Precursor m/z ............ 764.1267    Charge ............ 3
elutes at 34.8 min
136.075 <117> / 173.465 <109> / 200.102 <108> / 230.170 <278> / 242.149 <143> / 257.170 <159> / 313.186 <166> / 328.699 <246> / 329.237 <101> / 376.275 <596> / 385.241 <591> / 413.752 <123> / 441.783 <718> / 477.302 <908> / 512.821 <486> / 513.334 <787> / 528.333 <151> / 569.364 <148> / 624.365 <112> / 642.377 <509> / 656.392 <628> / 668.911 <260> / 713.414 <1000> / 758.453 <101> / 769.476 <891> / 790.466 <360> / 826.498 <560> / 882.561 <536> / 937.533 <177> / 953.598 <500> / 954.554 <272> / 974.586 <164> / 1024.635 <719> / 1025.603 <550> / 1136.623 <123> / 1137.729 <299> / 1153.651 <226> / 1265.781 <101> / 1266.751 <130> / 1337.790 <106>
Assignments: 376.275 -> y1, 513.334 -> y2, 257.170 -> y2++, 642.377 -> y3, 713.414 -> y4, 826.498 -> y5, 413.752 -> y5++, 954.554 -> y6, 1153.651 -> y8, 329.237 -> b1, 528.333 -> b3, 656.392 -> b4, 769.476 -> b5, 882.561 -> b6, 953.598 -> b7, 1024.635 -> b8, 1265.781 -> b10, 624.365 -> y3-H2O, 937.533 -> y6-NH3, 1136.623 -> y8-NH3, 758.453 -> p-NH3+++, 200.102 -> int AQ, 242.149 -> int QL, 313.186 -> int ALQ, 230.170 -> intact tag
Proposed peptide: (tmt)-VAQQLIAALQAQLAEHK(tmt) (confidence 99%)
Mods: a TMT 6/10/11-plex tag on the N-terminus and a TMT 6/10/11-plex tag on K17 | Monoisotopic mass: 2289.3574 Da | Explained intensity: 64% | Taxon: Chaetomium thermophilum | Residues the ladder does not order: A2-Q3

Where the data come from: In terms of species, the sample is from Thermochaetoides thermophila. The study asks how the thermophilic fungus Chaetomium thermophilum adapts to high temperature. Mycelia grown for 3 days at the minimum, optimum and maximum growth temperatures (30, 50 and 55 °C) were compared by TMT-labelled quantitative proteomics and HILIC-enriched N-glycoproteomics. The sample: strain: CGMCC 3.17990; material: mycelium; medium: CCM medium; time: 3 days growth; temperature: 30, 50 and 55 °C mixed in one TMT set; fraction: 15. Digestion enzyme: trypsin. Run on Q Exactive Plus, fragmented with HCD.